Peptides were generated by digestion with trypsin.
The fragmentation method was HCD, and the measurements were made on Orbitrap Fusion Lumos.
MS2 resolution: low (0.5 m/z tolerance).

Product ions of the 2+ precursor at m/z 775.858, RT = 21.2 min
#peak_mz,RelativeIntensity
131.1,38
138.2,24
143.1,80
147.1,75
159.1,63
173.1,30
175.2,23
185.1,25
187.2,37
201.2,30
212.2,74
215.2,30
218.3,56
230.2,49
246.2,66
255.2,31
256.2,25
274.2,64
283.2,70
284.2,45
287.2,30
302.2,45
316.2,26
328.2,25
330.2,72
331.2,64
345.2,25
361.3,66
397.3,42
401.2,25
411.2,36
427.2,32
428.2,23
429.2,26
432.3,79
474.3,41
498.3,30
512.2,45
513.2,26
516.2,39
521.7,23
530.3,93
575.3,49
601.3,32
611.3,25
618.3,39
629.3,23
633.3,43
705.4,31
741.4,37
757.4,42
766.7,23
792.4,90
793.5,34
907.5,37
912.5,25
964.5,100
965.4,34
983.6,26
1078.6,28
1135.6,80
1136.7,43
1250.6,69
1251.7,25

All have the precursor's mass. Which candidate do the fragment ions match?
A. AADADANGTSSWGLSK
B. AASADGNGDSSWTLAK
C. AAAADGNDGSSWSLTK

B = AASADGNGDSSWTLAK. Matched b and y fragment ions: 4 for A, 14 for B and 4 for C.

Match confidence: very high
Marked peaks:
| m/z | ion |
|---|---|
| 143.1 | b2 |
| 147.1 | y1 |
| 159.1 | imm W |
| 212.2 | b3-H2O |
| 218.3 | y2 |
| 230.2 | b3 |
| 432.3 | y4 |
| 618.3 | y5 |
| 705.4 | y6 |
| 766.7 | prec-H2O++ |
| 792.4 | y7 |
| 793.5 | y7 13C |
| 907.5 | y8 |
| 964.5 | y9 |
| 965.4 | y9 13C |
| 1078.6 | y10 |
| 1135.6 | y11 |
| 1136.7 | y11 13C |
| 1250.6 | y12 |
| 1251.7 | y12 13C |